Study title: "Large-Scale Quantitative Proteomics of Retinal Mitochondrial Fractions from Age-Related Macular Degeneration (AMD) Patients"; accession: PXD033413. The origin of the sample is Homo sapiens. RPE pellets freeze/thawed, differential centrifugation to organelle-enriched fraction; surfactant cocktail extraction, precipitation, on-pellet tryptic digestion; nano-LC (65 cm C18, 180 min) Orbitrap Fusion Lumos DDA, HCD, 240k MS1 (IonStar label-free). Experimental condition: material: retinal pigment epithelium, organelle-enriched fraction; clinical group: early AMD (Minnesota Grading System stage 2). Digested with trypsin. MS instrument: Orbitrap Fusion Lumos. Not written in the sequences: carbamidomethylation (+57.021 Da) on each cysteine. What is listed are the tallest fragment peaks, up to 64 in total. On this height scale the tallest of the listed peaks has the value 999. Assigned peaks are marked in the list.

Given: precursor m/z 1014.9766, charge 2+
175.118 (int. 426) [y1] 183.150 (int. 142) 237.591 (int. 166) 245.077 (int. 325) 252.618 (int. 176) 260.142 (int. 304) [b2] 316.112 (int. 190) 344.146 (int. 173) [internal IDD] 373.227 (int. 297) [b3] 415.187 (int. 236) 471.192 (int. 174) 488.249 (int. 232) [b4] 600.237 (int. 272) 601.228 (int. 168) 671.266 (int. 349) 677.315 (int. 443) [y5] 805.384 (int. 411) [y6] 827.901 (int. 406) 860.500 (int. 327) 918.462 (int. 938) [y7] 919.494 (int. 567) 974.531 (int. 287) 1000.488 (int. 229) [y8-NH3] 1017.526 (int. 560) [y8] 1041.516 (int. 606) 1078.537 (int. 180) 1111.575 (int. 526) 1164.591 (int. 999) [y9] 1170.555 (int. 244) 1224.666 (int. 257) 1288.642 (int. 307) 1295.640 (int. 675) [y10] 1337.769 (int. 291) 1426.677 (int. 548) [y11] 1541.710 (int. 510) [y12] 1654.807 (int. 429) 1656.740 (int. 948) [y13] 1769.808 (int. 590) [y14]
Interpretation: MKIDDMMFVLQGQWMR, probability 99%
Molecular formula: C89H141N23O23S4
Matched intensity: 56%
Cleavages seen: 11 of 15
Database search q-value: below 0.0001
Species: Homo sapiens
Neutral mass: 2027.939 Da